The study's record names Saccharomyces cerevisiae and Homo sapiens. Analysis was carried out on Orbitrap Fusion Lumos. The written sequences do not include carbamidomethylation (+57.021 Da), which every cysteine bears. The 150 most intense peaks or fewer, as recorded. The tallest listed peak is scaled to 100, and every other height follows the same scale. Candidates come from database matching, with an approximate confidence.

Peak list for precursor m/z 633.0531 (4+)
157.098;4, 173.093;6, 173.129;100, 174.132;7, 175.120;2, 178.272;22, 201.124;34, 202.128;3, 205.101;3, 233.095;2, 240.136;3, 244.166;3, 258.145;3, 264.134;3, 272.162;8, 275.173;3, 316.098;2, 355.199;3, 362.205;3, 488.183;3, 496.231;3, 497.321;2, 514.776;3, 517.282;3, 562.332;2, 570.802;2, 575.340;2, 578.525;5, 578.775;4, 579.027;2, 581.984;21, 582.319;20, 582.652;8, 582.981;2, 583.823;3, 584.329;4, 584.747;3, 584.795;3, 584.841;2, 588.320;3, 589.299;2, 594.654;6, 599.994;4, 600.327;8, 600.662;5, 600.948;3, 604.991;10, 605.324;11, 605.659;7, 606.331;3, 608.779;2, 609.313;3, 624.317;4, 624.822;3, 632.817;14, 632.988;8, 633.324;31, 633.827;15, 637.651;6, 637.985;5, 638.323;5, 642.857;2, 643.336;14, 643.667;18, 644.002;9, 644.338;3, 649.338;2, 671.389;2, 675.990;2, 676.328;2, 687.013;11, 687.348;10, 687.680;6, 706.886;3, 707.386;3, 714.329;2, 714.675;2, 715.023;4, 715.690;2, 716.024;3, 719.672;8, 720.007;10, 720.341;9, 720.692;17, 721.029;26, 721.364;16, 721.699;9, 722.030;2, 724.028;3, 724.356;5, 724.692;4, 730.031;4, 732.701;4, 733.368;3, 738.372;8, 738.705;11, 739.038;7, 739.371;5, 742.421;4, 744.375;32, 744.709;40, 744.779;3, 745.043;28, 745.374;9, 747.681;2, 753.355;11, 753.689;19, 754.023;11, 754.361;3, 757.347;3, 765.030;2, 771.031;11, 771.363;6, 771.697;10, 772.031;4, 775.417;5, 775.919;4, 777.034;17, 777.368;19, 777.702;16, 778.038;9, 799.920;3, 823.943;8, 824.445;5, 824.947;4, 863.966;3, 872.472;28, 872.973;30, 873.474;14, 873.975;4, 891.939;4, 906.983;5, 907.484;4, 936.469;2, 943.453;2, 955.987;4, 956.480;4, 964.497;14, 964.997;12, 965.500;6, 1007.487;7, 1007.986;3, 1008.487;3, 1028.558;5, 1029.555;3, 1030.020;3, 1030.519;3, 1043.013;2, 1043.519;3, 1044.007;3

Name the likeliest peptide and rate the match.
SLATMDS[+79.9663]PPHQKQPQRGEVSQK [99%]

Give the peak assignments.
ion	m/z
a2	173.129
b2	201.124
y15(2+) iso1	872.973
y15(2+)	872.472
y15(3+)	581.984
y15(3+) iso1	582.319
y20(3+) iso1	777.368
y19(3+) iso1	753.689
y20(3+)	777.034
y20(3+) iso2	777.702
y15(2+) iso2	873.474
y17-H3PO4(2+)	964.497
y17-H3PO4(2+) iso1	964.997
y19(3+)	753.355
y19(3+) iso2	754.023
y18(3+) iso1	720.007
y18(3+) iso2	720.341
y20(3+) iso3	778.038
b3	272.162
y18(3+)	719.672
y15(3+) iso2	582.652
y14(2+)	823.943
a2 iso1	174.132
y17-H3PO4(2+) iso2	965.500
y16(3+)	637.651
y3-NH3(2+)	173.093
y14(2+) iso1	824.445
y9	1028.558
y16-H3PO4(2+)	906.983
y13(2+)	775.417
y16(3+) iso2	638.323
y16(3+) iso1	637.985
y13(2+) iso1	775.919
y14(2+) iso2	824.947
y16-H3PO4(2+) iso1	907.484
y15(2+) iso3	873.975
y12(2+) iso1	707.386
y13(3+)	517.282
y18-H3PO4(2+)	1030.020
y15-NH3(2+)	863.966
y9(2+)	514.776
y2-NH3	258.145
y19(3+) iso3	754.361
a3	244.166
int PPHQK	588.320
b4-H2O	355.199
int TM-CO	205.101
y18-H3PO4(2+) iso1	1030.519
y12(2+)	706.886
y3	362.205
y2	275.173
b2 iso1	202.128
y9 iso1	1029.555
y11(2+)	642.857
y17(3+) iso1	676.328
y17(3+)	675.990
y15(3+) iso3	582.981
int TM	233.095

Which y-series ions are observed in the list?
y2, y3, y9, y11, y12, y13, y14, y15, y16, y17, y18, y19 and y20.

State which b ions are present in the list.
b2 and b3.

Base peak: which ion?
Ion a2 is the peak at m/z 173.129: the first 2 residues (SL), charge 1+, minus CO.

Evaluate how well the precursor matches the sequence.
m/z (calc) = 633.0533; error = -0.4 ppm.